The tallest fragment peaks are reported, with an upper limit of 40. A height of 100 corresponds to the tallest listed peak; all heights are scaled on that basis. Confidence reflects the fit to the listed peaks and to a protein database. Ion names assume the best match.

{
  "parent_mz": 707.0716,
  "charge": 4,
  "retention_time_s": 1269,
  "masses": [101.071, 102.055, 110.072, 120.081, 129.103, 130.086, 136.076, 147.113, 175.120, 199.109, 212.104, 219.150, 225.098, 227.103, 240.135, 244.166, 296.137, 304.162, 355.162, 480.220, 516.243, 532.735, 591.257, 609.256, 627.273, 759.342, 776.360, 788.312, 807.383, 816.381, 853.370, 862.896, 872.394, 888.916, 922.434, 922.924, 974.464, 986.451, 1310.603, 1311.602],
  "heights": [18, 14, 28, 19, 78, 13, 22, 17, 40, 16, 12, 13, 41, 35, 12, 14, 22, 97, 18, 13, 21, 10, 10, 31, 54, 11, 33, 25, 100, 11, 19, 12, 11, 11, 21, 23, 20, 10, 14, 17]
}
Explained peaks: immonium Q = 101.071, immonium E = 102.055, immonium H = 110.072, immonium Y = 136.076, y1 = 175.120, internal PT = 199.109, b2 = 225.098, internal EP = 227.103, b3 = 296.137, y2 = 304.162, internal PEQ = 355.162, b5-H2O = 480.220, y4 = 516.243, b10-H2O^2 = 532.735, b6-H2O = 609.256, b6 = 627.273, y6-NH3 = 759.342, y6 = 776.360, y13^2 = 807.383, b8 = 853.370, y14-H2O^2 = 862.896, y15^2 = 922.434, y8 = 974.464, y16^2 = 986.451
Sequence: SHATTEPEQTEPEQREPTPYPDER selected as M+1, 90%
PTMs: none; Intensity explained: 70%; Bond coverage: 11 of 23; Measured neutral mass: 2824.257 Da (M+1 peak); Order not shown by the fragments: S1-H2, T4-E6, P7-E8, T10-E11, P12-E16, P17-T18, P19-Y20, P21-D22

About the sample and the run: The sample analysed here came from Homo sapiens. The sample: material: purified centrosomes; extract: centrosome fraction; method: nanoLC-MS/MS, Q Exactive. The protease here was trypsin. Precursors were fragmented using HCD.